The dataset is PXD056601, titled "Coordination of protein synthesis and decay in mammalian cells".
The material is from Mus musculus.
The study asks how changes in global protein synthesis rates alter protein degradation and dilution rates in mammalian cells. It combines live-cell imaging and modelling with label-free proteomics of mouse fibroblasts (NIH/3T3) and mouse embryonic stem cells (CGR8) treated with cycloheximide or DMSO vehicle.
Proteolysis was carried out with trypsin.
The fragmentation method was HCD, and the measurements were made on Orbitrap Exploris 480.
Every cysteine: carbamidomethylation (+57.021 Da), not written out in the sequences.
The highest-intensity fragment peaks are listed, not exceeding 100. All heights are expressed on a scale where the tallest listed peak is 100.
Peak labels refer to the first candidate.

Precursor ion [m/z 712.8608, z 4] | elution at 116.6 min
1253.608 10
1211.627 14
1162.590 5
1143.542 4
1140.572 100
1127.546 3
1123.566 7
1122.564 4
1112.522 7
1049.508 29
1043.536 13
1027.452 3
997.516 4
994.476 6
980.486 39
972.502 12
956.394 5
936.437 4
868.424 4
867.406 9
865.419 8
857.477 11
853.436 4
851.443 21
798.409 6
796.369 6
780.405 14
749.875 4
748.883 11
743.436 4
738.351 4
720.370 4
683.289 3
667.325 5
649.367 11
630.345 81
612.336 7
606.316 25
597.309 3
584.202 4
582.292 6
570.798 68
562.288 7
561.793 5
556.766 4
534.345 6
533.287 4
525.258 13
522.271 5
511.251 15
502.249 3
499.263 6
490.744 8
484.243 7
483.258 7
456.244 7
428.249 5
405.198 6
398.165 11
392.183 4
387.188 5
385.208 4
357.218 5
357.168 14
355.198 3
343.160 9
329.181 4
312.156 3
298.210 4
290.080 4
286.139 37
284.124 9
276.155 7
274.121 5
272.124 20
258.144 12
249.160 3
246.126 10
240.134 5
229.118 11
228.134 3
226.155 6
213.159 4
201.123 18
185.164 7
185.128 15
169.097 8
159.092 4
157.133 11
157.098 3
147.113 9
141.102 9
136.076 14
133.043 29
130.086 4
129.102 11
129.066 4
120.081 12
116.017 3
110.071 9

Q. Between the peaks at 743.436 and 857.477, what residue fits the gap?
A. The two peaks differ by 114.041; this matches asparagine (N), residue mass 114.043.

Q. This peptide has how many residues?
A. Peptide length = 26 residues.

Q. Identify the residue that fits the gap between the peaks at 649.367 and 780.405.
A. The gap comes to 131.038. The residue that fits is methionine (M), residue mass 131.040.

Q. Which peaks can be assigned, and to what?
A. 147.11 is y1; 276.16 is y2; 405.20 is y3; 533.29 is y4; 630.35 is y5; 743.44 is y6; 857.48 is y7; 972.50 is y8; 1043.54 is y9; 522.27 is y9++; 570.80 is y10++; 1211.63 is y11; 606.32 is y11++; 720.37 is y13++; 748.88 is y14++; 798.41 is y15++; 185.13 is b2; 298.21 is b3; 534.35 is b5; 649.37 is b6; 780.41 is b7; 851.44 is b8; 980.49 is b9; 490.74 is b9++; 1253.61 is b11; 129.10 is y1-H2O; 130.09 is y1-NH3; 258.14 is y2-H2O; 387.19 is y3-H2O; 612.34 is y5-H2O; 1123.57 is y10-NH3; 561.79 is y10-H2O++; 562.29 is y10-NH3++; 597.31 is y11-H2O++; 157.13 is a2; 141.10 is internal AP-CO; 157.10 is internal VG; 169.10 is internal AP; 185.16 is internal LV-CO; 201.12 is internal DI-CO; 213.16 is internal LV; 226.16 is internal PK; 228.13 is internal NI; 229.12 is internal DI; 240.13 is internal APA; 246.13 is internal CI-CO; 272.12 is internal VGD; 274.12 is internal CI; 284.12 is internal PAD; 286.14 is internal GDI; 290.08 is internal EC; 343.16 is internal DNI; 355.20 is internal PKE; 385.21 is internal IVGD; 398.17 is internal PADN; 484.24 is internal PKEE; 511.25 is internal PADNI; 110.07 is imm(H); 133.04 is imm(C(cam))

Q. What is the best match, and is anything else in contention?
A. LALVHDMAECIVGDIAPADNIPKEEK
Posterior probability: 99%

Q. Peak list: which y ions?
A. y1, y2, y3, y4, y5, y6, y7, y8, y9, y10, y11, y13, y14 and y15.

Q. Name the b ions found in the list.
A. b2, b3, b5, b6, b7, b8, b9 and b11.